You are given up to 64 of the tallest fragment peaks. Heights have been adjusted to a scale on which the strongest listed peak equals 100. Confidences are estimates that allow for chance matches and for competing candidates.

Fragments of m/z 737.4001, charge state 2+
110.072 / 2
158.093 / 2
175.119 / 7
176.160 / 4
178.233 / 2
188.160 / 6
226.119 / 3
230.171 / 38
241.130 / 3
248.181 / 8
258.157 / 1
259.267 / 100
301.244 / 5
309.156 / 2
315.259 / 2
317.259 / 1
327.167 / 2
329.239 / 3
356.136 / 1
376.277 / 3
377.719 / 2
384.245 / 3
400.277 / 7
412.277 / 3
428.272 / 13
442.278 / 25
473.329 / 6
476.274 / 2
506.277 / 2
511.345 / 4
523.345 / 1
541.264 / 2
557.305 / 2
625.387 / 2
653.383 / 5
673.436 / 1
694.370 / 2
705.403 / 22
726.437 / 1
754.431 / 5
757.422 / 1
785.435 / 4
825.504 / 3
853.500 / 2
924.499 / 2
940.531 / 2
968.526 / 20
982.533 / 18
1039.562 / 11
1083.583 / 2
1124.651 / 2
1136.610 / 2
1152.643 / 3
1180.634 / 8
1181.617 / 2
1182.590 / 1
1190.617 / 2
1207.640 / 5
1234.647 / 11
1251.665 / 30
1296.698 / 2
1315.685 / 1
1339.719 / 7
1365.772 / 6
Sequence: (+229.16)-PTPQTVDALM(+15.99)R
P(correct): 99%
Molecular formula: C60[13C]4H109N16[15N]O20S | Theoretical neutral mass: 1472.7860 Da | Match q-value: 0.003 | Organism: Bacillus subtilis | Measured neutral mass: 1472.786 Da | Termini: one end was not made by the enzyme | Order not fixed by the main ion series: P1-T2, P3-Q4
Peaks accounted for:
110.072 / 2 (?)
158.093 / 2 (y1-NH3)
175.119 / 7 (y1)
176.160 / 4 (?)
178.233 / 2 (?)
188.160 / 6 (?)
226.119 / 3 (?)
230.171 / 38 (tag ion)
241.130 / 3 (?)
248.181 / 8 (?)
258.157 / 1 (y2-CH4SO)
259.267 / 100 (?)
301.244 / 5 (?)
309.156 / 2 (?)
315.259 / 2 (?)
317.259 / 1 (?)
327.167 / 2 (?)
329.239 / 3 (?)
356.136 / 1 (?)
376.277 / 3 (?)
377.719 / 2 (?)
384.245 / 3 (?)
400.277 / 7 (a2)
412.277 / 3 (?)
428.272 / 13 (b2)
442.278 / 25 (y4-CH4SO)
473.329 / 6 (?)
476.274 / 2 (?)
506.277 / 2 (y4)
511.345 / 4 (?)
523.345 / 1 (?)
541.264 / 2 (?)
557.305 / 2 (y5-CH4SO)
625.387 / 2 (a4)
653.383 / 5 (b4)
673.436 / 1 (?)
694.370 / 2 (?)
705.403 / 22 (precursor-CH4SO^2+)
726.437 / 1 (a5)
754.431 / 5 (b5)
757.422 / 1 (y7-CH4SO)
785.435 / 4 (?)
825.504 / 3 (a6)
853.500 / 2 (b6)
924.499 / 2 (?)
940.531 / 2 (a7)
968.526 / 20 (b7)
982.533 / 18 (y9-CH4SO)
1039.562 / 11 (b8)
1083.583 / 2 (y10-CH4SO)
1124.651 / 2 (a9)
1136.610 / 2 (?)
1152.643 / 3 (b9)
1180.634 / 8 (?)
1181.617 / 2 (?)
1182.590 / 1 (?)
1190.617 / 2 (?)
1207.640 / 5 (?)
1234.647 / 11 (?)
1251.665 / 30 (?)
1296.698 / 2 (?)
1315.685 / 1 (?)
1339.719 / 7 (?)
1365.772 / 6 (?)

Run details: The sample was obtained from Bacillus subtilis PY79. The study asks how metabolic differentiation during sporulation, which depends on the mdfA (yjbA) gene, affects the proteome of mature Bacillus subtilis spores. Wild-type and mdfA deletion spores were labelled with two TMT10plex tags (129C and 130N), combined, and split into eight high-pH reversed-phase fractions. Conditions of this sample: strain: PY79; material: mature spores; extract: high pH reversed-phase peptide fraction; fraction: 4. The proteins underwent trypsin digestion. Recorded on Orbitrap Fusion.